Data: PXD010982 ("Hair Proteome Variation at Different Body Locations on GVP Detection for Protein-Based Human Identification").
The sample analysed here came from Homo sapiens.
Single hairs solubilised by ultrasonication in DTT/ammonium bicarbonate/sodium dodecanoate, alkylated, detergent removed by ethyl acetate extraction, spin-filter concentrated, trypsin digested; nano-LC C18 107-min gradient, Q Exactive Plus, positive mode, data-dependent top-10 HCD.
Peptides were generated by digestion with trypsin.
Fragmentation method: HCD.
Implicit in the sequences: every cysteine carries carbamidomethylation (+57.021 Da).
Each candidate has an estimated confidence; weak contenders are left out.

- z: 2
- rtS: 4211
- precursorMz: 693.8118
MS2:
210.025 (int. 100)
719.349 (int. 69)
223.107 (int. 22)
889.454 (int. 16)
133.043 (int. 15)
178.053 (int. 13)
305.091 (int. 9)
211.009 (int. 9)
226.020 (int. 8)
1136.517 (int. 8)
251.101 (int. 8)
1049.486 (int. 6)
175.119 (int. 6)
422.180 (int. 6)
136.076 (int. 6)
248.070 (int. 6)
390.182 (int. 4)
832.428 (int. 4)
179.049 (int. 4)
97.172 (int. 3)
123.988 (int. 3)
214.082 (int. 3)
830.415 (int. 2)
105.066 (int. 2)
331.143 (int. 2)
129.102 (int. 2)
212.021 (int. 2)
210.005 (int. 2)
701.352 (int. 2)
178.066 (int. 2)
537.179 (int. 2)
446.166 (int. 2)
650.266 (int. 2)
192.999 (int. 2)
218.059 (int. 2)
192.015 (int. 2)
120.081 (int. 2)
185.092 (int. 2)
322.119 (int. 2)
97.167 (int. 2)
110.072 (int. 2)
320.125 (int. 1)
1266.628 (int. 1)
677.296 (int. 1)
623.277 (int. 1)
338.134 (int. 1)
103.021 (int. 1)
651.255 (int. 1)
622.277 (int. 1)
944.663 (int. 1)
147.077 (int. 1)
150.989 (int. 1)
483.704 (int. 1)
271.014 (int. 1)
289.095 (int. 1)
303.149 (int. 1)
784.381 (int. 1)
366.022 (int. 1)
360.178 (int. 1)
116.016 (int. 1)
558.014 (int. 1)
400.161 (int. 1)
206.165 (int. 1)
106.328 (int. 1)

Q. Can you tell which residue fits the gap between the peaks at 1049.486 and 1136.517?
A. The residue matching the gap of 87.031 is serine (S), residue mass 87.032.

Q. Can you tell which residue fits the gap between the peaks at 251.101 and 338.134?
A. A gap of 87.033 fits serine (S), residue mass 87.032.

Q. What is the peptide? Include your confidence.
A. SYSCGLPSLSCR
Reliability: 0.99

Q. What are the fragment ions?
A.
imm. C(cam)	133.043
imm. Y	136.076
y1	175.119
internal PS	185.092
internal CG	218.059
a2	223.107
internal SC	248.070
b2	251.101
internal SCG	305.091
b3-H2O	320.125
internal CGL	331.143
b3	338.134
y6^2	360.178
y3	422.180
b5-H2O	537.179
y6	719.349
y7	832.428
y8	889.454
y9	1049.486
y10	1136.517

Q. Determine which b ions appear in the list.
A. b2 and b3.